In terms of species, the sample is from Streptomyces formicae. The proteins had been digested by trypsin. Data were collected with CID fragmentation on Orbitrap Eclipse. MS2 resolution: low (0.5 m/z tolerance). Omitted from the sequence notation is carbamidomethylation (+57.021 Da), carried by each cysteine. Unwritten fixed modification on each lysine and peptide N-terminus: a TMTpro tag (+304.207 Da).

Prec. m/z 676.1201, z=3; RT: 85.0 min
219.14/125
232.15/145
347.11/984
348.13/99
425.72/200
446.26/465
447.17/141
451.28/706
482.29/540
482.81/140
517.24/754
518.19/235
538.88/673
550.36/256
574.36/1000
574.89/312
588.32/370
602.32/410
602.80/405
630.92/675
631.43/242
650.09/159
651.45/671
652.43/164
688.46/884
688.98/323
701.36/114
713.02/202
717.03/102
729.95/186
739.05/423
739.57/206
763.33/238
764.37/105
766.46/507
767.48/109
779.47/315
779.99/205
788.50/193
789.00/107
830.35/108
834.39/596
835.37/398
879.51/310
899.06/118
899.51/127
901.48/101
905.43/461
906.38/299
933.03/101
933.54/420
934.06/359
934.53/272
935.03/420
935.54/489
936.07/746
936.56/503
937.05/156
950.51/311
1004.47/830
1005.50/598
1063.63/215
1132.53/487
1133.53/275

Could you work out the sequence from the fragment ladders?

In neutral form, the 3+ precursor at m/z 676.1201 has a mass of 2025.338 Da.

With water plus a proton (19.018) as the starting point, the y ladder from the C-terminus reads:
y1 451.28: +432.26 = K(+304.21)
y2 550.36: +99.08 = V
y3 651.45: +101.09 = T
y4 766.46: +115.01 = D
y5 879.51: +113.05 = L/I
y6 950.51: +71.00 = A
y7 1063.63: +113.12 = L/I
MH+ exceeds the last y ion by 962.72, corresponding to a gap (residues unknown)

Partial sequence: <962.72>LALDTVK. L = Leu or Ile.

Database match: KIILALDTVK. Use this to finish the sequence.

The gap of 962.72 is (tmtpro)-K(tmtpro)II, calculated 962.677.
The peptide's calculated mass is 2025.338 Da.

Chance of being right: 0.99
Assignments: 425.72 b2 2+; 451.28 y1; 482.29 b3 2+; 538.88 b4 2+; 550.36 y2; 574.36 b5 2+; 630.92 b6 2+; 651.45 y3; 652.43 y3 isotope; 688.46 b7 2+; 729.95 b8-H2O 2+; 739.05 b8 2+; 766.46 y4; 767.48 y4 isotope; 788.50 b9 2+; 879.51 y5; 950.51 y6; 1063.63 y7